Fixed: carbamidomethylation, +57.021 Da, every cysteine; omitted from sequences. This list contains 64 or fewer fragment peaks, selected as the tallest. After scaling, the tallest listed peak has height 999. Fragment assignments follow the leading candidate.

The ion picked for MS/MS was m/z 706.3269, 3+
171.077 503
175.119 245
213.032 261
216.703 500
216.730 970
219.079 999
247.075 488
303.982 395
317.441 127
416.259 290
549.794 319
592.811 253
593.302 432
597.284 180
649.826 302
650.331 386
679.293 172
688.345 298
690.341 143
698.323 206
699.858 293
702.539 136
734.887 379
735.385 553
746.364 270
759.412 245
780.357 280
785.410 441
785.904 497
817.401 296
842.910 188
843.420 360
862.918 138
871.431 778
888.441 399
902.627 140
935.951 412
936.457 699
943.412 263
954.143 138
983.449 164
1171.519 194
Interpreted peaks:
  175.119 y1 +R
  416.259 y3 +QI
  759.412 y7
  592.811 y11^2
  649.826 y12^2 +N
  734.887 y14^2 +AV
  785.410 y15^2 +T
  842.910 y16^2 +D
  871.431 y17^2 +G
  935.951 y18^2 +E
  247.075 b2 +DM
  862.918 y17-NH3^2
  219.079 a2
  650.331 y12^2 isotope
  735.385 y14^2 isotope
  843.420 y16^2 isotope
  936.457 y18^2 isotope
Sequences that fit:
1. DMEGDTAVNPGRDGATNQIR, probability 0.99
Modifications: none
Theoretical neutral mass: 2115.9603 Da
Share of listed intensity explained: 49%
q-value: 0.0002
Neutral mass: 2115.959 Da
Stretches of unproven order: D1-M2, A7-V8, P10-D13, G14-N17, Q18-I19

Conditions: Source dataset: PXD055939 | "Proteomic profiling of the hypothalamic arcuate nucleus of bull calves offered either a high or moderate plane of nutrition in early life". The sample originates from Bos taurus. Sample details: material: hypothalamic arcuate nucleus. Digestion of the proteins employed trypsin. Instrument: Q Exactive HF, HCD.